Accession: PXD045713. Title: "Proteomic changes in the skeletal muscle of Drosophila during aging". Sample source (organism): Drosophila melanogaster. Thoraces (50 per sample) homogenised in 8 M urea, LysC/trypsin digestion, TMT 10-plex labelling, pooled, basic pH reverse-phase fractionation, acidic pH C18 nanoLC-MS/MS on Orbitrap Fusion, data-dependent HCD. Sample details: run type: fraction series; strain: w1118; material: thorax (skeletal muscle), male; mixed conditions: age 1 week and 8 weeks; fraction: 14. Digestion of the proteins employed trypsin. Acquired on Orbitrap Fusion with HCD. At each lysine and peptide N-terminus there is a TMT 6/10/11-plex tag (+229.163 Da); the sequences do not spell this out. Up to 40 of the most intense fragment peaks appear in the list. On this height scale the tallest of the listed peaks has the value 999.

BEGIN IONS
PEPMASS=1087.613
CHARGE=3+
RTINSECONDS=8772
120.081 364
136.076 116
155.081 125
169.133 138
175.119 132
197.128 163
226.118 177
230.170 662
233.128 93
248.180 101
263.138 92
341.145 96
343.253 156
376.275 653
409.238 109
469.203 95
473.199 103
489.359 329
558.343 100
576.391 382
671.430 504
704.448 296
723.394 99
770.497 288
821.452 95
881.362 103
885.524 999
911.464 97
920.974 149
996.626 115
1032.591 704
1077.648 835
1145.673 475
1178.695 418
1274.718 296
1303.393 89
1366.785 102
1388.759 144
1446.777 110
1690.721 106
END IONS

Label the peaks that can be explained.
885.524 → b6+
1077.648 → y7+
1032.591 → b7+
230.170 → whole tag
376.275 → y1+
671.430 → b4+
1145.673 → b8+
1178.695 → y8+
576.391 → y3+
120.081 → imm F
489.359 → y2+
704.448 → y4+
1274.718 → b9+
770.497 → b5+
343.253 → b1+
1388.759 → b10+
155.081 → internal-GP
136.076 → imm Y
558.343 → b3+
341.145 → internal-PEN

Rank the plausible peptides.
1. IQSIVDFIENGPENALLTPYIQSLK - near certain, 99%

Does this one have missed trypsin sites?
No missed sites.

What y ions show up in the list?
y1, y2, y3, y4, y7 and y8.

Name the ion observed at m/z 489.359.
What appears at m/z 489.359 is y2+, namely the last 2 residues (LK), charge 1+.

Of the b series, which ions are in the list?
b1, b3, b4, b5, b6, b7, b8, b9 and b10.